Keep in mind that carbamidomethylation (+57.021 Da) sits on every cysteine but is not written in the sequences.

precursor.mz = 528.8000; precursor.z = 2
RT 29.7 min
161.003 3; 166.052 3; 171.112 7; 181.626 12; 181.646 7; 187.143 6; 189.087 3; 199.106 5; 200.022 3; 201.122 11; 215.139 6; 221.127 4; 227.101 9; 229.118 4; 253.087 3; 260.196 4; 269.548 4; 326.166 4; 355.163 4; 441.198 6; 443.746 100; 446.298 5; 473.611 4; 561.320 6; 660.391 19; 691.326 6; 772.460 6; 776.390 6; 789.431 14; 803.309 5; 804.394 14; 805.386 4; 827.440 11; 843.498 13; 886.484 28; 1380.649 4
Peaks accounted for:
ion	m/z
y2 +LK	260.196
y4 +SV	446.298
y5 +D	561.320
y6 +V	660.391
y7 +E	789.431
y8 +P	886.484
y8(2+)	443.746
b2 +VA	171.112
internal PE-CO	199.106
internal EV-CO	201.122
internal PE	227.101
internal EV	229.118
internal PEVD	441.198
Peptide matches:
  VAPEVDSVLK (firm, 99%)
Modified residues: none; Molecular formula: C47H81N11O16; Calculated monoisotopic mass: 1055.5863 Da; Explained intensity: 62%; From protein: Glucose-6-phosphate isomerase (PGI1, P12709); Protein positions: 127-136; Species: Saccharomyces cerevisiae; Precursor neutral mass: 1055.585 Da; Residues the ladder does not order: V1-A2, S7-V8, L9-K10

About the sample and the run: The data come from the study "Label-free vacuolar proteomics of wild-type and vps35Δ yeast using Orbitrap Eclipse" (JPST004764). The sample was obtained from Saccharomyces cerevisiae. Experimental condition: strain: BY4741; material: isolated vacuoles; genotype: wild type; time: stationary phase. The sample was digested using trypsin. Fragment spectra were generated by HCD and measured on Orbitrap Eclipse.